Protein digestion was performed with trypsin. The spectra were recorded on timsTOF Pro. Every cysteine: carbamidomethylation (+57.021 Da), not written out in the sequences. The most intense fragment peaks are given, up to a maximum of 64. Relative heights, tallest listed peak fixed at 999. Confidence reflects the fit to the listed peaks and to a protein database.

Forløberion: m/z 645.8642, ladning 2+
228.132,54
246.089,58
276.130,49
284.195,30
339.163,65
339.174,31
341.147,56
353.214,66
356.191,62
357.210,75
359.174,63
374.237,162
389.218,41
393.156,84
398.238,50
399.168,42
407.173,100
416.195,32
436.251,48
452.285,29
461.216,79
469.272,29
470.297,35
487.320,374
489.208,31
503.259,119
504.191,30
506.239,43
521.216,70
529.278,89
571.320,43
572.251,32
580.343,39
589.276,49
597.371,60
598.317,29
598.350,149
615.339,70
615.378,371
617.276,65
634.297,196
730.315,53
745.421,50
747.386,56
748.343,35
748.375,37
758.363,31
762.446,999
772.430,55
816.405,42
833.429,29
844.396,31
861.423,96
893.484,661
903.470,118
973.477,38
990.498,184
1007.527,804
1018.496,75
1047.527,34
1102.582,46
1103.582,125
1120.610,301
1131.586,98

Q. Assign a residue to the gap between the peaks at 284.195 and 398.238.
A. The observed gap, 114.043, agrees with the residue mass of asparagine (N), 114.043.

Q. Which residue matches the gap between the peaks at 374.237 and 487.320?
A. Spacing 113.083 -> leucine or isoleucine (L/I), residue mass 113.084.

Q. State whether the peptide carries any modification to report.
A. The answer is no.

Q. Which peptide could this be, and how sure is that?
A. GILNMFQLNIK (0.99)

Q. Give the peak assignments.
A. 762.446 [y6] | 1007.527 [y8] | 893.484 [y7] | 487.320 [y4] | 615.378 [y5] | 1120.610 [y9] | 990.498 [y8-NH3] | 374.237 [y3] | 598.350 [y5-NH3] | 1103.582 [y9-NH3] | 503.259 [internal-FQLN] | 407.173 [internal-MFQ] | 529.278 [b5] | 393.156 [internal-NMF] | 357.210 [y3-NH3] | 521.216 [internal-NMFQ] | 359.174 [internal-LNM] | 356.191 [internal-QLN] | 246.089 [internal-NM] | 228.132 [internal-LN] | 745.421 [y6-NH3] | 398.238 [b4] | 276.130 [internal-FQ] | 506.239 [internal-LNMF] | 389.218 [internal-FQL] | 470.297 [y4-NH3] | 284.195 [b3] | 469.272 [internal-QLNI]

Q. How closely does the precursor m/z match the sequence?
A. Calculation gives m/z 645.8656, hence an error of -2.1 ppm.

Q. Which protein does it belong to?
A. Vitellogenin-2-like (LOC116055327, A0A8D0B0Y1, Sander lucioperca), residues 128 to 138; it is shared, with other genes numbering 5.

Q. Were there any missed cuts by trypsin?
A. Zero missed sites.